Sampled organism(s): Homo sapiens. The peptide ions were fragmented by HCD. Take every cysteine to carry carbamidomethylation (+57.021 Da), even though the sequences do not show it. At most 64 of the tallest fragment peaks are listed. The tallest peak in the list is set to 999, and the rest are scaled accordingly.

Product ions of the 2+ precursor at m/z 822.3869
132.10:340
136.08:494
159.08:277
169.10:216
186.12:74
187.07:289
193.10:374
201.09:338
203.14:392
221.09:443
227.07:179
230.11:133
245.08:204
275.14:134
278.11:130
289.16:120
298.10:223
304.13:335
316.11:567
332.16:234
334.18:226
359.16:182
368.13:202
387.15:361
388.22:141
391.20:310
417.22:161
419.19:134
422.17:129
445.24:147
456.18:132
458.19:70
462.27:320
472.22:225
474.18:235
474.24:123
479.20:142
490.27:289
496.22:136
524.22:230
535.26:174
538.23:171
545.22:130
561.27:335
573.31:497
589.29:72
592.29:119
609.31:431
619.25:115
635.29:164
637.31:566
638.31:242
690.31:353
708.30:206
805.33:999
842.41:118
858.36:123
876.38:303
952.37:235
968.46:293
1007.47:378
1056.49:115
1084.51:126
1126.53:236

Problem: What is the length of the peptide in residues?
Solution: 16 residues in total.

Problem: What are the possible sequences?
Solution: GYLGVM[Oxidation]PAYSAAEDAL
Conf.: 0.99

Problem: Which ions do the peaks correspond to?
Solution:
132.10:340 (y1+)
136.08:494 (immonium Y)
159.08:277 (unknown)
169.10:216 (unknown)
186.12:74 (unknown)
187.07:289 (unknown)
193.10:374 (a2+)
201.09:338 (unknown)
203.14:392 (y2+)
221.09:443 (b2+)
227.07:179 (unknown)
230.11:133 (internal-SAA)
245.08:204 (unknown)
275.14:134 (unknown)
278.11:130 (unknown)
289.16:120 (unknown)
298.10:223 (unknown)
304.13:335 (internal-GVM[Oxidation])
316.11:567 (unknown)
332.16:234 (internal-PAY)
334.18:226 (b3+)
359.16:182 (internal-SAAE)
368.13:202 (unknown)
387.15:361 (internal-AAED)
388.22:141 (unknown)
391.20:310 (b4+)
417.22:161 (internal-LGVM[Oxidation])
419.19:134 (internal-PAYS)
422.17:129 (unknown)
445.24:147 (unknown)
456.18:132 (unknown)
458.19:70 (unknown)
462.27:320 (a5+)
472.22:225 (unknown)
474.18:235 (unknown)
474.24:123 (unknown)
479.20:142 (internal-M[Oxidation]PAY)
490.27:289 (b5+)
496.22:136 (unknown)
524.22:230 (unknown)
535.26:174 (unknown)
538.23:171 (unknown)
545.22:130 (unknown)
561.27:335 (internal-PAYSAA)
573.31:497 (b6-CH4SO+)
589.29:72 (y6+)
592.29:119 (unknown)
609.31:431 (a6+)
619.25:115 (unknown)
635.29:164 (unknown)
637.31:566 (b6+)
638.31:242 (unknown)
690.31:353 (unknown)
708.30:206 (unknown)
805.33:999 (unknown)
842.41:118 (unknown)
858.36:123 (unknown)
876.38:303 (unknown)
952.37:235 (unknown)
968.46:293 (b9+)
1007.47:378 (y10+)
1056.49:115 (unknown)
1084.51:126 (unknown)
1126.53:236 (b11+)

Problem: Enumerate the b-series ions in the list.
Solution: b2, b3, b4, b5, b6, b9 and b11.

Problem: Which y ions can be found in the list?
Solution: y1, y2, y6 and y10.